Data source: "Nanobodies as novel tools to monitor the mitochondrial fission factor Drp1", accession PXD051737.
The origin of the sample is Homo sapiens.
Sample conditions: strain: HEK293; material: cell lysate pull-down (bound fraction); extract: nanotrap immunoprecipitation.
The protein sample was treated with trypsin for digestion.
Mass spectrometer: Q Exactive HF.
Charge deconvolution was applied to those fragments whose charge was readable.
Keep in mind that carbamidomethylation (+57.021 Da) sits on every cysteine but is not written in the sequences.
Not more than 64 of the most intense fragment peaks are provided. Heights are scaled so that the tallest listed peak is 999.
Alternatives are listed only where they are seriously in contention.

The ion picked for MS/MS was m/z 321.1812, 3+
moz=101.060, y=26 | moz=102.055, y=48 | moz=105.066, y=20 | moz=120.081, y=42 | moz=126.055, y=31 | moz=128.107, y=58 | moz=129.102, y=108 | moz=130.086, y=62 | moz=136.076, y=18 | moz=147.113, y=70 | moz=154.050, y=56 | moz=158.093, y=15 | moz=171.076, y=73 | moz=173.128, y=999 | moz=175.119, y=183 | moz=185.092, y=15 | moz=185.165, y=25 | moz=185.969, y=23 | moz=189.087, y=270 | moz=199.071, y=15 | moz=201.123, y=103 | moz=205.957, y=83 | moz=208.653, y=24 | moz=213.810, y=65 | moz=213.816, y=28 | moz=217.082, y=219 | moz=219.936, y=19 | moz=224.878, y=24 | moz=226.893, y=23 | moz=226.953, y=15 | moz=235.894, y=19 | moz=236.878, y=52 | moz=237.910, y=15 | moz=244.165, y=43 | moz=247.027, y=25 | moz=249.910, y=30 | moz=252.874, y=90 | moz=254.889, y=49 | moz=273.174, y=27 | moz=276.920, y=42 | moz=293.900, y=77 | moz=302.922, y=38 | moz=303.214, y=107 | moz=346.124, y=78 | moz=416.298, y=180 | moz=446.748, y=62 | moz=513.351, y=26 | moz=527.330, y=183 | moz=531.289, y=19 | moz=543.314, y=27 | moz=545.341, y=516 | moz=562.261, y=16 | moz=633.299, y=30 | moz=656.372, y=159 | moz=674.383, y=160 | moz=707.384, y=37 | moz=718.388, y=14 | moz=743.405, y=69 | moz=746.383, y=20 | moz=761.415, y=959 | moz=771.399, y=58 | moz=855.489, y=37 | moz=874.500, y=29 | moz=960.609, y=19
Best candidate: SLSEEIKR, 99%
Elemental formula: C40H72N12O15 | Theoretical neutral mass: 960.5240 Da | Mass error: -2.3 ppm | Explained intensity: 71% | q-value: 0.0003 | Precursor neutral mass: 960.522 Da | Order taken from the database: none
Peak annotations: 175.12: y1+; 303.21: y2+; 416.30: y3+; 208.65: y3++; 545.34: y4+; 273.17: y4++; 674.38: y5+; 761.42: y6+; 874.50: y7+; 201.12: b2+; 158.09: y1-NH3+; 527.33: y4-H2O+; 656.37: y5-H2O+; 743.41: y6-H2O+; 173.13: a2+; 189.09: internal-SE-CO; 199.07: internal-SE-H2O; 217.08: internal-SE; 346.12: internal-SEE; 102.06: imm E